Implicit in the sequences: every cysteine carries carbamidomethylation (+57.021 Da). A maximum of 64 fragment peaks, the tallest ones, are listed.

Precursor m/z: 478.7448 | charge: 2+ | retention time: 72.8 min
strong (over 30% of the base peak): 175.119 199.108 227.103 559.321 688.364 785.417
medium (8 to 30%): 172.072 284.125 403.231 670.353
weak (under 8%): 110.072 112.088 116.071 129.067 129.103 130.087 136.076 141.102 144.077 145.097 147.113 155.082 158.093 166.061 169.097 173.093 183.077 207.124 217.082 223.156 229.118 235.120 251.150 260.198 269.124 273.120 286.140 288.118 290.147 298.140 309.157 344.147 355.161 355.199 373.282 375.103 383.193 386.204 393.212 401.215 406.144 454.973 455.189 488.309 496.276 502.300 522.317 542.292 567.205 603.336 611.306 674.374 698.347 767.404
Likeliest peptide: [Carbamyl]-GAPEGVIDR
Estimated confidence: 0.99
Modifications: carbamylation on the N-terminus | Error: +2.9 ppm | Bonds covered: 7 of 8
Peak assignments:
175.12: y1+
290.15: y2+
403.23: y3+
502.30: y4+
559.32: y5+
688.36: y6+
785.42: y7+
393.21: y7++
172.07: b2+
269.12: b3+
455.19: b5+
158.09: y1-NH3+
273.12: y2-NH3+
386.20: y3-NH3+
542.29: y5-NH3+
670.35: y6-H2O+
767.40: y7-H2O+
144.08: a2+
141.10: internal AP-CO
169.10: internal AP
199.11: internal PE-CO
227.10: internal PE
229.12: internal ID
284.13: internal PEG
286.14: internal EGV
298.14: internal APE
355.16: internal APEG
383.19: internal PEGV
496.28: internal PEGVI
611.31: internal PEGVID
112.09: immonium R-NH3

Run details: The analysed material came from Homo sapiens. Digestion protease: trypsin. Which fragmentation method? HCD.